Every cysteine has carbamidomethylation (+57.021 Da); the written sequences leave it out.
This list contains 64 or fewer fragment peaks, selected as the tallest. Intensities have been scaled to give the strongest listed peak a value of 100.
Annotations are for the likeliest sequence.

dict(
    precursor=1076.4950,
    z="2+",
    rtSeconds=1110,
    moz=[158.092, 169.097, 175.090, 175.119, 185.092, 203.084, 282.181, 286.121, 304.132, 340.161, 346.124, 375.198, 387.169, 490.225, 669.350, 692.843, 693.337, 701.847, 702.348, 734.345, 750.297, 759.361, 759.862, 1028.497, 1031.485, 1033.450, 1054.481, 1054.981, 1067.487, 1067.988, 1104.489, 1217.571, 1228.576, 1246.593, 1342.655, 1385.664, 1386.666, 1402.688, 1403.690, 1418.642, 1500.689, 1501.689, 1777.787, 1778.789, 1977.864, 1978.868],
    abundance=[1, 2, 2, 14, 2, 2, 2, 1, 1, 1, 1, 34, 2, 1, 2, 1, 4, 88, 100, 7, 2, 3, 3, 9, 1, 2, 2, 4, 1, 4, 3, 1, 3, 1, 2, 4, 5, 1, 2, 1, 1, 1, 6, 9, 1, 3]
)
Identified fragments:
175.119  y1
375.198  y3
490.225  y4
734.345  y6
1402.688  y12
701.847  y12++
759.361  y13++
203.084  b2
304.132  b3
750.297  b7
1418.642  b13
1777.787  b16
1977.864  b18
158.092  y1-NH3
1033.450  y8-NH3
1104.489  y9-NH3
1217.571  y10-NH3
1385.664  y12-NH3
692.843  y12-H2O++
693.337  y12-NH3++
1500.689  y13-NH3
286.121  b3-H2O
387.169  b4-H2O
175.090  a2
1067.487  precursor-H2O++
1067.988  precursor-NH3++
169.097  internal PA
282.181  internal PAL
346.124  internal TED
669.350  internal PALACR
702.348  y12++ 13C
759.862  y13++ 13C
1386.666  y12-NH3 13C
1403.690  y12 13C
1501.689  y13-NH3 13C
1778.789  b16 13C
Potential peptides:
1) AMTTTEDPALACRPFDAER (99%)
Modifications: only the fixed ones | Calculated mass: 2150.9725 Da | Backbone bonds with an ion: 8 of 18 | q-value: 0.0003 | Species: Acetivibrio thermocellus

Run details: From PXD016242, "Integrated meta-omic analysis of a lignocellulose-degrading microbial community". Experimental condition: organism: SEM1b microbial consortium (Ruminiclostridium thermocellum, Coprothermobacter proteolyticus, Methanothermobacter thermautotrophicus and others); material: cells from culture; medium: spruce cellulose medium; time: 13 h. The peptides come from proteins digested with trypsin. The spectra come from Q Exactive, and fragmentation was by HCD.